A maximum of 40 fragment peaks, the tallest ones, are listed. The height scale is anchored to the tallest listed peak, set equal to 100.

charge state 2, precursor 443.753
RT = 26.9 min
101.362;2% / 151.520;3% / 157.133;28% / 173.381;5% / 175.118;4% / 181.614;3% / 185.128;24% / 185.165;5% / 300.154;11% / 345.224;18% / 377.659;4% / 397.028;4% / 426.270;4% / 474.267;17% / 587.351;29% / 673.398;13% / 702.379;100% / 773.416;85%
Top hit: IADLEGLR, near certain
Modifications: none | Elemental formula: C38H67N11O13 | Bonds covered: 6 of 7 | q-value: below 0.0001 | Protein match: Malyl-CoA lyase (mcl1, A0A0D8FWP4) | Location: 215-222 | Species: Ferrimicrobium acidiphilum | Neutral mass: 885.491 Da
Peak assignments:
- y6, 702.38
- y7, 773.42
- y5, 587.35
- a2, 157.13
- b2, 185.13
- y3, 345.22
- y4, 474.27
- b3, 300.15
- y1, 175.12

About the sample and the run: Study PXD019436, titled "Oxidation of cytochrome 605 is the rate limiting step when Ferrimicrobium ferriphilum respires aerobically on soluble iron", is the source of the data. organism=Ferrimicrobium acidiphilum DSM 19497. Sample details: strain: DSM 19497; material: cells. The peptides come from proteins digested with trypsin. Instrument = Orbitrap Fusion; fragmentation = HCD.